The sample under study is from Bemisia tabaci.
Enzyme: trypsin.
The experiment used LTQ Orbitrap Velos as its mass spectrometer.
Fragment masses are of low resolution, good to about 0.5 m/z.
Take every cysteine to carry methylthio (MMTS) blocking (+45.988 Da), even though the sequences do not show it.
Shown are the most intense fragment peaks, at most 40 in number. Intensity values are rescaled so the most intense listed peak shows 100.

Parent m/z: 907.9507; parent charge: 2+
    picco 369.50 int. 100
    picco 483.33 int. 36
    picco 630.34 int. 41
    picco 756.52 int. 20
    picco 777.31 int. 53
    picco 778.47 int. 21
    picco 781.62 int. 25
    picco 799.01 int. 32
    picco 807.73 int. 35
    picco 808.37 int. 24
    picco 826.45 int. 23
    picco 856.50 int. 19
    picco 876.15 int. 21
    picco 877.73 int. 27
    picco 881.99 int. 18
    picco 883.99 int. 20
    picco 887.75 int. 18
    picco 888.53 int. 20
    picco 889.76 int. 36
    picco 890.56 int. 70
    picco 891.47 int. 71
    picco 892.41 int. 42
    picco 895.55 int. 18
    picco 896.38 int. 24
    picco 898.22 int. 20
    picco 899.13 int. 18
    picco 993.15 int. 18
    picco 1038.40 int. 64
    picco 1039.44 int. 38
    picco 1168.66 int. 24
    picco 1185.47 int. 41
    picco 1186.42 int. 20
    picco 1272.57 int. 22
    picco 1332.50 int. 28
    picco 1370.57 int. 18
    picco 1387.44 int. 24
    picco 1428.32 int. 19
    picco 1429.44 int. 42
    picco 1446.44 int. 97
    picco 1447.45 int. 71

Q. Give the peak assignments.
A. y4 = 483.33; y5 +F = 630.34; y7 +NF = 891.47; y8 +F = 1038.40; y9 +F = 1185.47; y10 +S = 1272.57; y11 +D = 1387.44; y13 2+ +QV = 807.73; b11 = 1332.50; b12 +N = 1446.44; y11-NH3 = 1370.57; a8 = 896.38; y6 or b7 = 777.31; y7 isotope = 892.41; y8 isotope = 1039.44; y9 isotope = 1186.42; b12 isotope = 1447.45

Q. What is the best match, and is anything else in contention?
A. TVQVDSFFNFFNPPR [confident]

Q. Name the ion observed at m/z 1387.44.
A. m/z: 1387.44 | Ion: y11 | Description: the last 11 residues (DSFFNFFNPPR), charge 1+